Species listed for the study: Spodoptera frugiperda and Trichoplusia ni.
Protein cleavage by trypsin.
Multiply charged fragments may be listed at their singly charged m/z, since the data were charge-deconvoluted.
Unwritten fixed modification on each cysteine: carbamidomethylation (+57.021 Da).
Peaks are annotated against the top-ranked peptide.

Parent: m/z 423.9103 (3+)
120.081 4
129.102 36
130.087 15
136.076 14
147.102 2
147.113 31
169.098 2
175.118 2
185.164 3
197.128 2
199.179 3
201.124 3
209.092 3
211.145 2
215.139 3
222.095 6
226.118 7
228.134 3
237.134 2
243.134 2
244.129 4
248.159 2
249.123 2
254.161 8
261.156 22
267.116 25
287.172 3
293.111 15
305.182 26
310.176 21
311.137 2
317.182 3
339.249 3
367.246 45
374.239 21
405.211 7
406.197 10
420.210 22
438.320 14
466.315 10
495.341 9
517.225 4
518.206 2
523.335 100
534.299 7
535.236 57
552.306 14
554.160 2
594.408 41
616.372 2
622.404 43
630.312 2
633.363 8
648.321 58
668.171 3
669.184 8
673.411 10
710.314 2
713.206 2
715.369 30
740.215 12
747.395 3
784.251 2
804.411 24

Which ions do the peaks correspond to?
- 147.113: y1+ +K
- 248.159: y2+ +T
- 305.182: y3+ +G
- 420.210: y4+ +D
- 535.236: y5+ +D
- 648.321: y6+ +I
- 747.395: y7+ +V
- 804.411: y8+ +G
- 254.161: b2+ +RP
- 367.246: b3+ +L
- 466.315: b4+ +V
- 523.335: b5+ +G
- 622.404: b6+ +V
- 129.102: y1-H2O+
- 130.087: y1-NH3+
- 287.172: y3-H2O+
- 517.225: y5-H2O+
- 518.206: y5-NH3+
- 630.312: y6-H2O+
- 237.134: b2-NH3+
- 175.118: b3-H2O++
- 339.249: a3+
- 438.320: a4+
- 495.341: a5+
- 594.408: a6+
- 211.145: int(PL)

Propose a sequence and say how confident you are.
RPLVGVIDDGTK, probability 99%

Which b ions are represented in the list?
b2, b3, b4, b5 and b6.

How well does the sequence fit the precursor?
Theoretical m/z 423.9102; mass error +0.2 ppm.

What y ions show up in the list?
y1, y2, y3, y4, y5, y6, y7 and y8.

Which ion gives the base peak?
m/z 523.335 is b5+: the first 5 residues (RPLVG), charge 1+.